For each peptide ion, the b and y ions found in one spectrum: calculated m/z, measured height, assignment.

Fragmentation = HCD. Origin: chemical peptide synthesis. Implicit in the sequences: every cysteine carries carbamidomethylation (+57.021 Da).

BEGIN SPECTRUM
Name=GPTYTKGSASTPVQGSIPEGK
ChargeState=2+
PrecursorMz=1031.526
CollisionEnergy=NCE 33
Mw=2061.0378
Mass	rel. int.	Annotation
147.113	0.01	y1
155.081	0.03	b2
204.134	0.19	y2
256.129	0.07	b3
333.177	0.04	y3
419.193	0.02	b4
430.230	1.00	y4
520.240	0.04	b5
543.314	0.06	y5
630.346	0.03	y6
648.335	0.05	b6
687.367	0.12	y7
688.346	0.04	b14^2
705.357	0.05	b7
716.857	0.01	b15^2
760.373	0.01	b16^2
771.910	0.03	y16^2
792.389	0.04	b8
815.426	0.05	y8
822.434	0.02	y17^2
863.426	0.06	b9
903.965	0.01	y18^2
914.494	0.01	y9
950.458	0.04	b10
1011.547	0.15	y10
1051.505	0.14	b11
1112.595	0.03	y11
1199.627	0.05	y12
1247.627	0.05	b13
1270.664	0.03	y13
1357.696	0.03	y14
1375.685	0.03	b14
1414.717	0.09	y15
1432.707	0.01	b15
1519.739	0.03	b16
1542.812	0.03	y16
1632.823	0.06	b17
1643.860	0.01	y17
END SPECTRUM

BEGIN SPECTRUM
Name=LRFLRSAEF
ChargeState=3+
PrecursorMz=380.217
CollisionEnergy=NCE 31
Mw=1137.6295
Mass	rel. int.	Annotation
166.086	1.00	y1
270.192	0.10	b2
343.727	0.37	b5^2
387.243	0.34	b6^2
422.761	0.33	b7^2
487.283	0.63	b8^2
530.345	0.08	b4
END SPECTRUM

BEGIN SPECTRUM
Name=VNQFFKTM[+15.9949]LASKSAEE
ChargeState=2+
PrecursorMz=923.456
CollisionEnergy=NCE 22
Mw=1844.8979
Mass	rel. int.	Annotation
214.119	0.05	b2
277.103	0.05	y2
342.177	0.14	b3
435.172	0.07	y4
489.246	0.11	b4
563.267	0.10	y5
636.314	0.09	b5
642.326	0.05	b11^2
650.299	0.26	y6
706.374	0.09	b12^2
721.336	0.11	y7
749.890	0.28	b13^2
764.409	0.04	b6
785.408	0.44	b14^2
816.901	0.19	y14^2
834.420	0.08	y8
849.930	1.00	b15^2
873.922	0.11	y15^2
981.456	0.05	y9
1012.492	0.07	b8
1082.503	0.16	y10
1125.576	0.12	b9
1196.613	0.19	b10
1210.598	0.07	y11
1283.645	0.09	b11
1357.667	0.11	y12
1504.735	0.06	y13
END SPECTRUM

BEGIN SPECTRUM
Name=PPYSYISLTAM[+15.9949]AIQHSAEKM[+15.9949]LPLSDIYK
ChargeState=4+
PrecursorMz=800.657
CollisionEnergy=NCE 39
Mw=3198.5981
Mass	rel. int.	Annotation
147.113	0.78	y1
195.113	0.24	b2
310.176	0.56	y2
358.176	0.38	b3
445.208	0.31	b4
538.287	0.44	y4
608.271	0.50	b5
625.319	0.35	y5
721.356	0.46	b6
738.403	0.29	y6
808.388	0.38	b7
835.456	1.00	y7
921.472	0.17	b8
948.540	0.20	y8
1022.519	0.28	b9
END SPECTRUM

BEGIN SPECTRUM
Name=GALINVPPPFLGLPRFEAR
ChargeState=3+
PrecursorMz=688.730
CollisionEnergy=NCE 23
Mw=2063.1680
Mass	rel. int.	Annotation
175.119	0.01	y1
242.150	0.08	b3
246.156	0.01	y2
355.234	0.04	b4
469.277	0.02	b5
568.345	0.13	b6
651.870	0.01	y11^2
665.398	0.01	b7
700.396	0.02	y12^2
748.922	1.00	y13^2
775.421	0.01	y6
798.456	0.10	y14^2
855.478	0.26	y15^2
912.020	0.03	y16^2
968.562	0.01	y17^2
END SPECTRUM

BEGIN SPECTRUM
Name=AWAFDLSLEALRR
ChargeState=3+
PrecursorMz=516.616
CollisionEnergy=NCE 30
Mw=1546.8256
Mass	rel. int.	Annotation
175.119	0.04	y1
258.124	0.19	b2
258.174	0.01	y4^2
329.161	0.02	b3
422.754	0.02	y7^2
479.296	0.14	y8^2
515.341	0.01	y4
536.809	0.07	y9^2
610.343	0.26	y10^2
645.862	1.00	y11^2
738.902	0.04	y12^2
844.500	0.01	y7
END SPECTRUM

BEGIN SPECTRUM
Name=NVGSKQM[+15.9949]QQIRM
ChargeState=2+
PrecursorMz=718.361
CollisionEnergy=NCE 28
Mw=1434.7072
Mass	rel. int.	Annotation
214.119	0.21	b2
306.159	0.20	y2
358.172	0.16	b4
583.294	0.22	y9^2
611.805	1.00	y10^2
643.835	0.34	b11^2
661.339	0.49	y11^2
822.396	0.19	y6
950.455	0.28	y7
1078.550	0.12	y8
1222.603	0.36	y10
END SPECTRUM

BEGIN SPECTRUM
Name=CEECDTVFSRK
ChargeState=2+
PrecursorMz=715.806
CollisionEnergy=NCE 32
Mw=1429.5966
Mass	rel. int.	Annotation
147.113	0.09	y1
290.081	1.00	b2
303.214	0.09	y2
390.246	0.37	y3
419.123	0.62	b3
426.732	0.02	y7^2
506.748	0.11	y8^2
537.314	0.83	y4
571.269	0.12	y9^2
579.154	0.06	b4
635.790	0.07	y10^2
636.383	0.30	y5
642.753	0.06	b10^2
694.181	0.07	b5
737.430	0.67	y6
795.228	0.05	b6
852.457	0.52	y7
1012.488	0.71	y8
1141.531	0.84	y9
1270.573	0.11	y10
END SPECTRUM